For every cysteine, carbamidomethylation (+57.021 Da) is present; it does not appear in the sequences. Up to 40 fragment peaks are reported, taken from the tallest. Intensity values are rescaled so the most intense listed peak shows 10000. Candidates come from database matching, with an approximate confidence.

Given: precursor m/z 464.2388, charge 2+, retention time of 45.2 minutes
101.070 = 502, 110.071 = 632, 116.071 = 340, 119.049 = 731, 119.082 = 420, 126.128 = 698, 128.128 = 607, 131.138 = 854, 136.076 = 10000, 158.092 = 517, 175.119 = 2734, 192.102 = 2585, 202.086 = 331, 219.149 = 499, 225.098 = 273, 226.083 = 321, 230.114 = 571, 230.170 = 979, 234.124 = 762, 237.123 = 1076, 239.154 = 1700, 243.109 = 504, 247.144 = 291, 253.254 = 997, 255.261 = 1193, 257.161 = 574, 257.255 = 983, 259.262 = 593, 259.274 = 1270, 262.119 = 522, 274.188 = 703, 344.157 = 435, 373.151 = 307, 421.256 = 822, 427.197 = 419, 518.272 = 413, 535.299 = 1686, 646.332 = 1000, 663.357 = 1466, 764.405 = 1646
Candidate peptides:
- YTQNFVR (99%)
Modifications: none; Calculated monoisotopic mass: 926.4610 Da; Error: +2.2 ppm; Intensity explained: 62%; Cleavages seen: 6 of 6; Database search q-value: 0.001; From protein: EF-hand domain-containing protein (MGAL_10B006061, A0A8B6FWZ8); Protein positions: 257-263; Neutral mass: 926.463 Da; Order not fixed by the main ion series: none
Interpreted peaks: 101.070 imm(Q) | 136.076 imm(Y) | 158.092 y1-NH3 | 175.119 y1 | 219.149 FV-CO internal | 230.114 TQ internal | 234.124 NF-CO internal | 237.123 a2 | 243.109 QN internal | 247.144 FV internal | 257.161 y2-NH3 | 262.119 NF internal | 274.188 y2 | 344.157 TQN internal | 421.256 y3 | 518.272 y4-NH3 | 535.299 y4 | 646.332 y5-NH3 | 663.357 y5 | 764.405 y6

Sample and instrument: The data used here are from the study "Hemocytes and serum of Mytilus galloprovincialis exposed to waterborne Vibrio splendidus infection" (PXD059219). Origin (species): Mytilus galloprovincialis. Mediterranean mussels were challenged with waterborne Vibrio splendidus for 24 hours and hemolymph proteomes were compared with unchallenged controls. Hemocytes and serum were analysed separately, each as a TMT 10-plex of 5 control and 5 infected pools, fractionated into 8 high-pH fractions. The sample: run type: fraction series; material: hemocytes; tmt mix: 5 control and 5 Vibrio splendidus infected pools; fraction: high pH fraction 2. Digestion protease: trypsin. The peptides were measured on LTQ Orbitrap Elite.